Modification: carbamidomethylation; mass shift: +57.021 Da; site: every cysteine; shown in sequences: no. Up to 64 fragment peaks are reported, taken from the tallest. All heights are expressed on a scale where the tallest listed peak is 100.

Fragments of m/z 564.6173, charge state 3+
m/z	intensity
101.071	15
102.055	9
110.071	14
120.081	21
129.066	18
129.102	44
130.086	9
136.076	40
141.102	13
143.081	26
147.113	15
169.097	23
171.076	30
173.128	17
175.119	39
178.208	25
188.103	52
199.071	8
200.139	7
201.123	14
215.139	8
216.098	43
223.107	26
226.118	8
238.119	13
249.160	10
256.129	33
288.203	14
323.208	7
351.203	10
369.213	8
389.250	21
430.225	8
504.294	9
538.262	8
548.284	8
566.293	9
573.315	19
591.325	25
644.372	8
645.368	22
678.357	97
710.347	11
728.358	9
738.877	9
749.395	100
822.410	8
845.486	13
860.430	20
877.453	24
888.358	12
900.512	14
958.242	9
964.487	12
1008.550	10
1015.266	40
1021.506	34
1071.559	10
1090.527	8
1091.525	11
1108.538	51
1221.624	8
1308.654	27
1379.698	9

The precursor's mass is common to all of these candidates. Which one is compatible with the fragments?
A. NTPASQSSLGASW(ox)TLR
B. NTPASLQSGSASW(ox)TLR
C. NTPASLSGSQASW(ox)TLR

It is C, NTPASLSGSQASW(ox)TLR. b and y ions that find a matching peak: 11 for A, 12 for B and 16 for C.

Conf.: 99%
Assignments: 101.071 imm Q; 141.102 internal-PA-CO; 169.097 internal-PA; 173.128 internal-SL-CO; 175.119 y1; 188.103 a2; 199.071 b2-NH3; 201.123 internal-SL; 215.139 internal-TL; 216.098 b2; 238.119 internal-PAS-H2O; 256.129 internal-PAS; 288.203 y2; 369.213 internal-PASL; 389.250 y3; 430.225 y7-H2O++; 566.293 b6-H2O; 573.315 y4-H2O; 591.325 y4; 678.357 y5; 710.347 b8-H2O; 728.358 b8; 738.877 y14++; 749.395 y6; 860.430 y7-NH3; 877.453 y7; 964.487 y8; 1021.506 y9; 1090.527 y10-H2O; 1108.538 y10; 1221.624 y11; 1308.654 y12; 1379.698 y13